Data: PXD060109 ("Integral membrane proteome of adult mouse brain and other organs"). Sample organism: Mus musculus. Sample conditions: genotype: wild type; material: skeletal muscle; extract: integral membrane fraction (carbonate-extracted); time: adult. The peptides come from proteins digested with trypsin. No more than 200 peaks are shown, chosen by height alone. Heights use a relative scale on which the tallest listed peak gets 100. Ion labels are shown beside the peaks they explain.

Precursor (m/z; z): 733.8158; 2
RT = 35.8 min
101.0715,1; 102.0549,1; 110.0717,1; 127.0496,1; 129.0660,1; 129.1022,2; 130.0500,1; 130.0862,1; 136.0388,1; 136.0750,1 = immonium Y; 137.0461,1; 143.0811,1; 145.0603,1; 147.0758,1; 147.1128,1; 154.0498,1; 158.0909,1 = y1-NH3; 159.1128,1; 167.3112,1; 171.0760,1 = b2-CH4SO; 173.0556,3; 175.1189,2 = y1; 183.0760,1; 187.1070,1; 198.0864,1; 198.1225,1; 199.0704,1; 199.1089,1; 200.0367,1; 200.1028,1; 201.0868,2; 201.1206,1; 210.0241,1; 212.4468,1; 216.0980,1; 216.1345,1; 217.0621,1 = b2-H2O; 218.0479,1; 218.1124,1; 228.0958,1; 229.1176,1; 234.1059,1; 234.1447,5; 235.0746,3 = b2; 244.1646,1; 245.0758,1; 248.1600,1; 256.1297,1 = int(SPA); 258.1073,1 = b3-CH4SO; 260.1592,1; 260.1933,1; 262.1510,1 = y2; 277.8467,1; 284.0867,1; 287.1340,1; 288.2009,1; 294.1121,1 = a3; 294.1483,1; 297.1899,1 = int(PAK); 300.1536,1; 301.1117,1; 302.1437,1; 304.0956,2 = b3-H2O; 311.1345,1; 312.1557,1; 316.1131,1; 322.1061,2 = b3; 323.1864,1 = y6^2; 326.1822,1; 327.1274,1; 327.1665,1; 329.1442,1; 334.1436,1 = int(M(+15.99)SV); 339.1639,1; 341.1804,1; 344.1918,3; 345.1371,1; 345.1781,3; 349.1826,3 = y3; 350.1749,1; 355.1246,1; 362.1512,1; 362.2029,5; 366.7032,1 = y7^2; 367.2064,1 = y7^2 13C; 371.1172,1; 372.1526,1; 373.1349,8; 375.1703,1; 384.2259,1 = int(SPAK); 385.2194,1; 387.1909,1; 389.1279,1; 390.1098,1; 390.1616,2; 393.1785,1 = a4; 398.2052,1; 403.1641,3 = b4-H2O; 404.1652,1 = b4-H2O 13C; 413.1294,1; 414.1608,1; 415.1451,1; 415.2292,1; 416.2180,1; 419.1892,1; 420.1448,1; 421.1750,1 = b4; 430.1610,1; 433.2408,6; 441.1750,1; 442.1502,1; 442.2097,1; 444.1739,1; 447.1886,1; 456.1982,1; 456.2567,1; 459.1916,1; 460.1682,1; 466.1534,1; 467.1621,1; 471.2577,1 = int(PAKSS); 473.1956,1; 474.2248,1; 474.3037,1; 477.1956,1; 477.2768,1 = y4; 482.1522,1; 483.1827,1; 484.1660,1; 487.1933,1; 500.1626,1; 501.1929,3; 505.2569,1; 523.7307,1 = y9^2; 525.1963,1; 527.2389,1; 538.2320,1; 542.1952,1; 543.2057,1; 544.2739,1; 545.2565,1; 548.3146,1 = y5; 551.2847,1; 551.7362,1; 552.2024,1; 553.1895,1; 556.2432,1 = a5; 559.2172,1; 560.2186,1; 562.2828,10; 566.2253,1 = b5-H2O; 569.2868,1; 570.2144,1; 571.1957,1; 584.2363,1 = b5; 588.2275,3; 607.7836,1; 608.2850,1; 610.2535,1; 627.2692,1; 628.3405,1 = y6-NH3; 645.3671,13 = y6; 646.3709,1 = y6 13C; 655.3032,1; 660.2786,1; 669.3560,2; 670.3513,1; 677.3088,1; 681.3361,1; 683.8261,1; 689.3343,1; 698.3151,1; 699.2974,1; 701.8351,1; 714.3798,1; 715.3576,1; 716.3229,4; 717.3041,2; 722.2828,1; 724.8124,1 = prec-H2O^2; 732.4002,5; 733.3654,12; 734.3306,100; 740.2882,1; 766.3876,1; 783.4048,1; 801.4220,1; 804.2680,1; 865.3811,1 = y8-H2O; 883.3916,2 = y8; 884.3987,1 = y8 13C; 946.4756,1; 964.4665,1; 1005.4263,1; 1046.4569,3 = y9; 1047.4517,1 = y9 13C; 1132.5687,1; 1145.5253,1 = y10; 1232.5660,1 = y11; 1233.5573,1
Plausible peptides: {"SM(+15.99)SVYC(+47.98)SPAKSSR": "very likely"}
Elemental formula: C57H95N17O24S2
Theoretical neutral mass: 1465.6177 Da
Mass error: -0.5 ppm
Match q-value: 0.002
Source protein: Sarcoplasmic/endoplasmic reticulum calcium ATPase 1 (Atp2a1, Q8R429)
Position in protein: 493-505
Taxon: Mus musculus
Precursor neutral mass: 1465.617 Da